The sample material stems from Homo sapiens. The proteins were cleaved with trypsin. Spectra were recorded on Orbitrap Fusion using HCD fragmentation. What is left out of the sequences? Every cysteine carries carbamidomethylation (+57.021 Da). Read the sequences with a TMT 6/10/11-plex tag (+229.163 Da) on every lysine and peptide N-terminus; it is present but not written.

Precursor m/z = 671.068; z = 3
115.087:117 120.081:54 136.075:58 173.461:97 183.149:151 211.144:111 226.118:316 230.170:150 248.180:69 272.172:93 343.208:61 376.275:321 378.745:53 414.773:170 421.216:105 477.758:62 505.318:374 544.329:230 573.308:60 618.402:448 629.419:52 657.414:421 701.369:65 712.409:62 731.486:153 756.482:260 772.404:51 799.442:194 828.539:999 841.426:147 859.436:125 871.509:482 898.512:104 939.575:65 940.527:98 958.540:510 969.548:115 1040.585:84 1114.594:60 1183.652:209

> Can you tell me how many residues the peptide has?
Its length is 14 residues.

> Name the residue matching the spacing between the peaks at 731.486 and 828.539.
The peaks are 97.053 apart, matching proline (P) with residue mass 97.053.

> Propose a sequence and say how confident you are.
SLNLVDSPQPLLEK
Reliability: very high, 99%
Next best: none

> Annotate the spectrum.
| m/z | ion |
|---|---|
| 376.275 | y1+ |
| 505.318 | y2+ |
| 618.402 | y3+ |
| 731.486 | y4+ |
| 828.539 | y5+ |
| 414.773 | y5++ |
| 544.329 | b3+ |
| 657.414 | b4+ |
| 756.482 | b5+ |
| 871.509 | b6+ |
| 958.540 | b7+ |
| 1183.652 | b9+ |
| 939.575 | y6-NH3+ |
| 940.527 | b7-H2O+ |
| 629.419 | a4+ |
| 183.149 | int(PL-CO) |
| 211.144 | int(PL) |
| 226.118 | int(PQ) |
| 230.170 | cleaved tag |
Probably mixed in: DLDQASLAAVSQQLAPR/3 at m/z 671.37, with y2+ 272.172, y3+ 343.208, b3+ 573.308, b4+ 701.369, y6+ 712.409, b5+ 772.404, y7+ 799.442, b6+ 859.436, y8+ 898.512, y9+ 969.548, y10+ 1040.585, b9+ 1114.594